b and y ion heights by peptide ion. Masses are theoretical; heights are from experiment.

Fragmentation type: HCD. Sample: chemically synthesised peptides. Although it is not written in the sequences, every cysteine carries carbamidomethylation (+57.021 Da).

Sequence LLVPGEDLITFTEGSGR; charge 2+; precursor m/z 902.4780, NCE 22
175.119 1 y1
227.175 12 b2
232.140 1 y2
319.172 1 y3
326.244 6 b3
376.194 1 y4
423.297 1 b4
480.318 1 b5
484.246 1 y9++
505.237 1 y5
606.284 2 y6
609.361 1 b6
739.860 100 y14++
753.353 2 y7
789.394 14 y15++
837.472 1 b8
845.936 1 y16++
854.400 4 y8
950.556 1 b9
967.484 1 y9
1051.603 1 b10
1080.568 1 y10
1195.595 1 y11
1198.672 1 b11
1324.638 1 y12
1381.659 1 y13
1428.762 1 b13
1478.712 10 y14
1485.784 1 b14
1572.816 1 b15
1577.781 1 y15

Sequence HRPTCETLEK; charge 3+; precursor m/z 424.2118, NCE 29
147.113 47 y1
147.587 3 b2++
246.638 3 b4++
276.155 9 y2
294.167 19 b2
326.653 10 b5++
391.174 26 b6++
441.698 100 b7++
489.234 21 y8++
490.287 7 y4
498.240 19 b8++
562.761 24 b9++
567.285 9 y9++
619.330 3 y5
781.341 14 b6
882.389 25 b7
995.473 8 b8

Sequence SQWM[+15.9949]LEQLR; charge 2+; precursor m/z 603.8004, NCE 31
175.119 22 y1
216.098 89 b2
288.203 14 y2
402.177 18 b3
403.215 2 y6++
416.262 29 y3
496.255 26 y7++
545.304 57 y4
549.213 9 b4
658.388 100 y5
662.297 1 b5
805.424 69 y6
991.503 95 y7

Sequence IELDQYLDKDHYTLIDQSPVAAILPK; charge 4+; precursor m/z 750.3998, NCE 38
147.113 20 y1
243.134 69 b2
244.166 100 y2
356.218 11 b3
357.250 29 y3
404.768 39 y8++
470.334 9 y4
471.245 9 b4
541.371 17 y5
599.304 6 b5
612.408 60 y6
617.304 2 b10++
685.833 8 b11++
711.476 19 y7
746.411 3 y20+++
762.367 8 b6
763.374 4 b19+++
767.365 12 b12++
796.397 4 b20+++
808.529 56 y8
817.888 21 b13++
874.430 18 b14++
875.451 8 b7
895.561 6 y9
930.973 6 b15++
988.486 16 b16++
1229.610 4 b21++
1233.600 4 b10

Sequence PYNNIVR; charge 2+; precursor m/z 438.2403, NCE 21
175.119 12 y1
261.123 36 b2
274.187 9 y2
375.166 9 b3
387.271 5 y3
389.714 3 y6++
489.209 4 b4
501.314 14 y4
602.293 5 b5
615.357 100 y5
701.362 4 b6
778.421 61 y6

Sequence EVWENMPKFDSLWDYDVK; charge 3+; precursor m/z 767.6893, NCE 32
147.113 67 y1
229.118 27 b2
246.181 100 y2
361.208 25 y3
415.198 12 b3
524.271 60 y4
639.298 59 y5
708.346 14 y11++
756.872 56 y12++
789.324 5 b6
822.392 17 y13++
825.378 92 y6
879.414 25 y14++
938.462 13 y7
943.935 21 y15++
1025.494 31 y8
1036.975 37 y16++
1140.521 28 y9
1287.589 37 y10
1415.684 9 y11
1512.737 40 y12

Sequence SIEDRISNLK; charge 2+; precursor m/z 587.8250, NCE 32
147.113 50 y1
201.123 27 b2
260.197 21 y2
330.166 4 b3
365.732 13 y6++
374.240 7 y3
423.246 21 y7++
445.193 2 b4
458.230 5 b8++
461.272 10 y4
487.767 12 y8++
514.772 2 b9++
544.309 12 y9++
574.356 2 y5
601.294 14 b5
714.378 9 b6
730.457 12 y6
801.410 16 b7
845.484 15 y7
915.453 100 b8
974.527 68 y8
1028.537 51 b9

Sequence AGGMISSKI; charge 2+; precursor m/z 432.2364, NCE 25
129.066 32 b2
132.102 14 y1
186.087 40 b3
260.197 18 y2
274.176 5 y5++
317.128 38 b4
339.696 8 y6++
347.229 20 y3
366.689 1 b8++
368.207 1 y7++
430.212 11 b5
434.261 100 y4
517.244 1 b6
547.345 99 y5
678.385 18 y6
732.371 7 b8
735.407 57 y7
792.428 63 y8

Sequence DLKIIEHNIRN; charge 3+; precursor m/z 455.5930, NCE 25
133.061 3 y1
229.118 9 b2
289.162 4 y2
327.178 20 y5++
357.213 3 b3
391.699 7 y6++
402.246 13 y3
425.245 17 b7++
448.241 21 y7++
470.297 7 b4
482.267 9 b8++
504.783 78 y8++
516.289 32 y4
568.830 100 y9++
583.381 5 b5
625.372 3 y10++
653.348 9 y5
712.424 8 b6
782.390 6 y6
895.474 5 y7